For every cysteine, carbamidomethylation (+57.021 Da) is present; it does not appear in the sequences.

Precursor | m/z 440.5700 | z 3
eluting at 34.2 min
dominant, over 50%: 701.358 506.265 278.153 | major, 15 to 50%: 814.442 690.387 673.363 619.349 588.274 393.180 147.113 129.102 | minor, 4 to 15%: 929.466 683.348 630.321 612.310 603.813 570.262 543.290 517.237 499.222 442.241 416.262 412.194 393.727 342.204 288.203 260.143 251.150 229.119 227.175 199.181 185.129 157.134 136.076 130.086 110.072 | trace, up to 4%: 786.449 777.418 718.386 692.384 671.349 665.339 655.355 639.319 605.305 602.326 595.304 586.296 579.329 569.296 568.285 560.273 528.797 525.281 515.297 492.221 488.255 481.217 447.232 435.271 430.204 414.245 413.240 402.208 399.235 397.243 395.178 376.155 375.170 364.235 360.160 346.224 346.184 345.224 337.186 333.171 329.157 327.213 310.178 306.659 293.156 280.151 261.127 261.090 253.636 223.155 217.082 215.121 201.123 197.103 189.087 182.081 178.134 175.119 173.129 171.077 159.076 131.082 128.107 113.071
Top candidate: (ac)-RKDTSAILDMK
P(correct): 0.90
Next best: RK(ac)DTSAILDMK 0.05
Localization is not certain.
Monoisotopic mass: 1318.6915 Da
Mass error: -2.5 ppm
Bond coverage: 9 of 10
Protein: Diphthine methyltransferase (DPH7, Q9BTV6)
Stretches of unproven order: R1-K2
Assigned peaks, assuming the first: y1-H2O (129.102), y1-NH3 (130.086), int(SA-CO) (131.082), y1 (147.113), int(AI-CO) (157.134), int(SA) (159.076), int(TS-H2O) (171.077), int(AI) (185.129), int(TS) (189.087), int(IL-CO) (199.181), int(LD-CO) (201.123), int(DT) (217.082), int(IL) (227.175), int(LD) (229.119), y4²⁺ (253.636), y2-H2O (260.143), y2-NH3 (261.127), y2 (278.153), b5-H2O²⁺ (306.659), y5²⁺ (310.178), b2 (327.213), y6-NH3²⁺ (337.186), int(ILD) (342.204), int(LDM) (360.160), y3-H2O (375.170), y3-NH3 (376.155), y3 (393.180), int(AILD) (413.240), a3 (414.245), b3 (442.241), y4-H2O (488.255), y4 (506.265), a4 (515.297), b4-H2O (525.281), b4 (543.290), y5-NH3 (602.326), b5-H2O (612.310), y5 (619.349), b5 (630.321), y6-NH3 (673.363), b6-H2O (683.348), y6 (690.387), b6 (701.358), y7 (777.418), a7 (786.449), b7 (814.442)

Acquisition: The specimen is from Homo sapiens. Method used for fragmentation: HCD.